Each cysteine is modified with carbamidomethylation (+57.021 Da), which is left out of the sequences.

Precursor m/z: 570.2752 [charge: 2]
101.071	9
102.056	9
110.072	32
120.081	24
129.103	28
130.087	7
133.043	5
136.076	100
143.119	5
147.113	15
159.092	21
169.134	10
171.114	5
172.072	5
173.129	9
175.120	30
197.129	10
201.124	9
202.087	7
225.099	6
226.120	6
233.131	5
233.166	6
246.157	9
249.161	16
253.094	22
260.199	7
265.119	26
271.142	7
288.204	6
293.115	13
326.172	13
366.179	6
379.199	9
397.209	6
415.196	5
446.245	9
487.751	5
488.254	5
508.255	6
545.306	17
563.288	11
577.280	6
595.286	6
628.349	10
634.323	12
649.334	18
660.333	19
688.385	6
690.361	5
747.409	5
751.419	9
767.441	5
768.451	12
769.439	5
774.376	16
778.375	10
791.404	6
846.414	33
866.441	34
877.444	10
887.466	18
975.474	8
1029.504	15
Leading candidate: DHLNEDQLR
ID confidence: high, 98%
PTMs: none | Calculated mass: 1138.5367 Da | Bonds covered: 5 of 8 | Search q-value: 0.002 | Protein: Troponin T, cardiac muscle (Tnnt2, P50752) | Protein positions: 235-243 | Observed mass: 1138.536 Da | Cleavage: one end was not made by the enzyme
Interpreted peaks: 175.120 is y1 | 288.204 is y2 | 660.333 is y5 | 774.376 is y6 | 887.466 is y7 | 253.094 is b2 | 366.179 is b3 | 225.099 is a2 | 101.071 is Imm-Q | 102.056 is Imm-E | 110.072 is Imm-H

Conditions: Derived from Mus musculus. Experimental condition: strain: C2C12; material: cells; treatment: lactate; dose: 50 mM; extract: anti-lactyl-lysine immunoprecipitation. The proteins were cleaved with trypsin. Fragmentation by HCD; spectra measured on Orbitrap Exploris 480.